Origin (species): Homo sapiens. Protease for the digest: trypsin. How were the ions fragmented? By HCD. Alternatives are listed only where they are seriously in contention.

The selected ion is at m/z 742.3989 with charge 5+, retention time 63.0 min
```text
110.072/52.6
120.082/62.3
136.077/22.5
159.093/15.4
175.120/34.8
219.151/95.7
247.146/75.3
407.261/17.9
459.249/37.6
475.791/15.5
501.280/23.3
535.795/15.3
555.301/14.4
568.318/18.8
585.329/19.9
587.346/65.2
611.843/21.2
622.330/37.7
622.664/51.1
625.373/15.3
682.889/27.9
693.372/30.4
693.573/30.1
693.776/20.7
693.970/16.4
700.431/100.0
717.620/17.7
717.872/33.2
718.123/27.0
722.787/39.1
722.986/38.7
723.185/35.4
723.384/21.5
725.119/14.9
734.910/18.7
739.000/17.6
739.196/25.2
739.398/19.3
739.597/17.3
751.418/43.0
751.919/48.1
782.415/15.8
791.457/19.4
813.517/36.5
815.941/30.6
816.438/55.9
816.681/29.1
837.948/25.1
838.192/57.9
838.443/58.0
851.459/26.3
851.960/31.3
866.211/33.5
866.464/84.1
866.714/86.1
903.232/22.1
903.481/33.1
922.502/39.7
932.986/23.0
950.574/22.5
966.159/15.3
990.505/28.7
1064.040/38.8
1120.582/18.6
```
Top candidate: VFLSHSDRKVWLLFDYAEHDLWHIIKFHR (prob. 99%)
Modifications: none | Molecular formula: C178H255N47O41 | Calculated monoisotopic mass: 3706.9314 Da | Share of listed intensity explained: 63% | Organism: Homo sapiens
Identified fragments:
imm(H)	110.07
imm(F)	120.08
imm(Y)	136.08
imm(W)	159.09
y1	175.12
a2	219.15
b2	247.15
y6^2	407.26
y3	459.25
y7^2	475.79
y11^3	501.28
b9^2	535.80
b10^2	585.33
y4	587.35
y14^3	622.33
y14^3+i	622.66
y9^2	625.37
y10^2	682.89
b17^3	693.37
y5	700.43
b12^2	734.91
precursor-NH3^5	739.00
precursor-NH3^5+i	739.20
precursor-NH3^5+2i	739.40
precursor-NH3^5+3i	739.60
y11^2	751.42
y11^2+i	751.92
b13^2	791.46
y6	813.52
y12^2	815.94
y12^2+i	816.44
y13^2	851.46
y13^2+i	851.96
b15^2	922.50
y14^2	932.99
y7	950.57
y15^2	990.51
y16^2	1064.04
y17^2	1120.58